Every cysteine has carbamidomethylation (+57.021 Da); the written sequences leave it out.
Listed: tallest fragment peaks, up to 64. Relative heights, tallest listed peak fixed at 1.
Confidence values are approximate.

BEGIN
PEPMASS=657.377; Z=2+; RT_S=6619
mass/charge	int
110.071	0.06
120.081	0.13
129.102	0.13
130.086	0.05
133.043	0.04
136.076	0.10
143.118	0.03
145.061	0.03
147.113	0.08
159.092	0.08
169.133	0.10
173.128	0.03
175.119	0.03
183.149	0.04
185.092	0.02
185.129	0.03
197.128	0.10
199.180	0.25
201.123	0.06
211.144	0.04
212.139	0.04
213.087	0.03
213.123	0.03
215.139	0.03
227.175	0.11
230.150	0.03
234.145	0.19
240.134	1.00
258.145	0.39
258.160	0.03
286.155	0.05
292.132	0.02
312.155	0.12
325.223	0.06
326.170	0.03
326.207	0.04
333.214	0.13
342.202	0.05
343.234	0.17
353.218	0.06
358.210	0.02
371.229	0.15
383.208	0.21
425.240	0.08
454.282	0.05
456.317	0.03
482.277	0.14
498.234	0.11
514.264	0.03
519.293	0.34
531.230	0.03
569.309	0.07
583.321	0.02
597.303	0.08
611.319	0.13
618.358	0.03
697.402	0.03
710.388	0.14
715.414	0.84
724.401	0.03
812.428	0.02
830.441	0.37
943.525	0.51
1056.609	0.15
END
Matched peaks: 129.102 (y1-H2O), 130.086 (y1-NH3), 145.061 (b2), 147.113 (y1), 159.092 (imm(W)), 169.133 (internal PV-CO), 173.128 (internal SL-CO), 185.092 (internal DP-CO), 197.128 (internal PV), 199.180 (internal LI-CO), 201.123 (internal SL), 213.087 (internal DP), 227.175 (internal LI), 230.150 (a3), 234.145 (y2), 240.134 (b3-H2O), 258.145 (b3), 258.160 (internal VW-CO), 286.155 (internal VW), 312.155 (internal DPV), 326.170 (internal LDP), 333.214 (y3), 342.202 (internal ILD), 343.234 (a4), 353.218 (b4-H2O), 358.210 (y6²⁺), 371.229 (b4), 383.208 (internal PVW), 425.240 (internal LDPV), 482.277 (internal PVWV), 498.234 (internal DPVW), 519.293 (y4), 569.309 (internal PVWVS), 618.358 (y5), 697.402 (y6-H2O), 715.414 (y6), 812.428 (y7-H2O), 830.441 (y7), 943.525 (y8), 1056.609 (y9)
Likeliest peptide: GSLILDPVWVSK
Certainty: 99%
Molecular formula: C62H100N14O17
Share of listed intensity explained: 84%
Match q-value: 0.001
Source protein: RP1 like 1 (RP1L1, E1BN32)
Residues: 1322-1333
Organism: Bos taurus

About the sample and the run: Origin (species): Bos taurus. Sample details: material: rod outer segment membranes. Digestion enzyme: trypsin. The mass spectrometer used was Orbitrap Exploris 480, with HCD as the fragmentation method.